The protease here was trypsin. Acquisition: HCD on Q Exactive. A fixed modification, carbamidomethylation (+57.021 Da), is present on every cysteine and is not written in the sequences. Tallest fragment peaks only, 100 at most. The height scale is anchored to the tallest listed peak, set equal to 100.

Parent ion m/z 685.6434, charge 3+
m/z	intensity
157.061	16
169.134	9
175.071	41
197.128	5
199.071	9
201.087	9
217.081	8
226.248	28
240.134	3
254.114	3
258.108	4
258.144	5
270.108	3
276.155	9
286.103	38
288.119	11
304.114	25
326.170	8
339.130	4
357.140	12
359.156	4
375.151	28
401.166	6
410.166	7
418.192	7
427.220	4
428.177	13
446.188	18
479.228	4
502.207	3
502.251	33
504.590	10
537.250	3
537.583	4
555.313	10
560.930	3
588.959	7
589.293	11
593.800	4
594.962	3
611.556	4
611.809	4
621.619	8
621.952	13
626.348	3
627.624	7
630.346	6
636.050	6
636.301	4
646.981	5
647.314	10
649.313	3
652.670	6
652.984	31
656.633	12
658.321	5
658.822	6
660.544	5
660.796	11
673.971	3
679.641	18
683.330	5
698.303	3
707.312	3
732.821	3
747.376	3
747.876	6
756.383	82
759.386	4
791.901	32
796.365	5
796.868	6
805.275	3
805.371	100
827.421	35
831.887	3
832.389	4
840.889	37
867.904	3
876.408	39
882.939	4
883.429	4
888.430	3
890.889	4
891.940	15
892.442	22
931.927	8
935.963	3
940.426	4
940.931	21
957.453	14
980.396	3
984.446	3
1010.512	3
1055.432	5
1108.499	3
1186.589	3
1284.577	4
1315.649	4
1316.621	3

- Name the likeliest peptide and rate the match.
  SSEAAPVETKS(ph)EEKPEEK
Probability: 99%
Lower-ranked matches: none

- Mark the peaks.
  276.155 (y(2)); 502.251 (y(4)); 630.346 (y(5)); 759.386 (y(6)); 888.430 (y(7)); 1055.432 (y(8)); 1284.577 (y(10)); 707.312 (y(11) 2+); 805.371 (y(13) 2+); 840.889 (y(14) 2+); 876.408 (y(15) 2+); 940.931 (y(16) 2+); 627.624 (y(16) 3+); 984.446 (y(17) 2+); 656.633 (y(17) 3+); 175.071 (b(2)); 304.114 (b(3)); 375.151 (b(4)); 446.188 (b(5)); 258.144 (y(2)-H2O); 957.453 (y(8)-H3PO4); 479.228 (y(8)-H3PO4 2+); 1186.589 (y(10)-H3PO4); 593.800 (y(10)-H3PO4 2+); 1315.649 (y(11)-H3PO4); 658.321 (y(11)-H3PO4 2+); 698.303 (y(11)-H2O 2+); 756.383 (y(13)-H3PO4 2+); 796.365 (y(13)-H2O 2+); 791.901 (y(14)-H3PO4 2+); 831.887 (y(14)-H2O 2+); 827.421 (y(15)-H3PO4 2+); 891.940 (y(16)-H3PO4 2+); 931.927 (y(16)-H2O 2+); 157.061 (b(2)-H2O); 286.103 (b(3)-H2O); 357.140 (b(4)-H2O); 428.177 (b(5)-H2O); 418.192 (a(5)); 652.984 (precursor-H3PO4 3+); 679.641 (precursor-H2O 3+); 169.134 (internal PV-CO); 197.128 (internal PV); 199.071 (internal SE-H2O); 201.087 (internal EA); 217.081 (internal SE); 240.134 (internal AAP); 270.108 (internal SEA-H2O); 288.119 (internal SEA); 326.170 (internal PVE); 359.156 (internal SEAA); 427.220 (internal PVET); 555.313 (internal PVETK); 658.822 (y(11)-H3PO4 2+ isotope); 796.868 (y(13)-H2O 2+ isotope); 832.389 (y(14)-H2O 2+ isotope); 892.442 (y(16)-H3PO4 2+ isotope)